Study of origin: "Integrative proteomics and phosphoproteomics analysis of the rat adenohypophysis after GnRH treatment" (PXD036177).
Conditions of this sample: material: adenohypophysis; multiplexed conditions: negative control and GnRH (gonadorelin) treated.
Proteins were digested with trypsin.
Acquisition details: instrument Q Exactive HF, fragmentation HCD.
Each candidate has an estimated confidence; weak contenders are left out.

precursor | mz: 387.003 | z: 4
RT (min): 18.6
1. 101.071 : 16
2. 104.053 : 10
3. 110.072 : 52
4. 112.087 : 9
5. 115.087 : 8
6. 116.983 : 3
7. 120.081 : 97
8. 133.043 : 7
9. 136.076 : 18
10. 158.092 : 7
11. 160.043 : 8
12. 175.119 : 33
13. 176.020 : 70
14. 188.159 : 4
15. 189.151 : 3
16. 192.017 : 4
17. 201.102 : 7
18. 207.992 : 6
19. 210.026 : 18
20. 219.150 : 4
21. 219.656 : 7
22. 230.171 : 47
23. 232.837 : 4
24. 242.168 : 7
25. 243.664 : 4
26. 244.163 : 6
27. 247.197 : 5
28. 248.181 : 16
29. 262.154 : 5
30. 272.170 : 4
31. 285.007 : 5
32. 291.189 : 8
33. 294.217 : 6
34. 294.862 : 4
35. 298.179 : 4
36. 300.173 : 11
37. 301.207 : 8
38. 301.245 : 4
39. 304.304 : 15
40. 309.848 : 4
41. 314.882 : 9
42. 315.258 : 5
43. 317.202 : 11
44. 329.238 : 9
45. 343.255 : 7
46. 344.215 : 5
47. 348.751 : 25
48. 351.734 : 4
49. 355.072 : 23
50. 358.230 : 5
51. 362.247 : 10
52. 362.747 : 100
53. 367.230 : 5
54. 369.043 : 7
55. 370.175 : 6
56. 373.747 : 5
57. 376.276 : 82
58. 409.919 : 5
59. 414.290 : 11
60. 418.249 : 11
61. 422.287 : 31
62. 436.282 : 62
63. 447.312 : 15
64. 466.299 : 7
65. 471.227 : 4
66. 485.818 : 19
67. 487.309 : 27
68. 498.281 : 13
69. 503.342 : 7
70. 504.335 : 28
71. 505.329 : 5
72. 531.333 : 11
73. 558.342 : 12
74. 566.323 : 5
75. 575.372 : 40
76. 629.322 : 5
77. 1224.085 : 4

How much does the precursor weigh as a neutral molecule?
Multiplying (m/z − 1.00728) by 4 gives a neutral mass of 1543.983 Da.

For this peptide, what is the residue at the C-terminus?
The residue is lysine (K).

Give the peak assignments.
376.276  y1+ +K[TMT6plex]
504.335  y2+ +Q
575.372  y3+ +A
294.217  b1++ +[TMT6plex]-K[TMT6plex]
362.747  b2++ +H
242.168  b2+++
436.282  b3++ +F
291.189  b3+++
485.818  b4++ +V
487.309  y2-NH3+
558.342  y3-NH3+
101.071  imm(Q)
110.072  imm(H)
120.081  imm(F)
230.171  tag ion

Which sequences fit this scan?
[TMT6plex]-K[TMT6plex]HFVAQK[TMT6plex]
Assignment confidence: near certain, 98%

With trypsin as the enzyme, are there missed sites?
missed=1; after K1.

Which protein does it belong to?
Phosphatidylinositol 5-phosphate 4-kinase type-2 alpha (Pip4k2a, Q9R0I8), residues 21 to 27.

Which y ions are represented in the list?
y1, y2 and y3.

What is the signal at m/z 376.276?
The m/z 376.276 peak is y1+, meaning the last residue (K), charge 1+.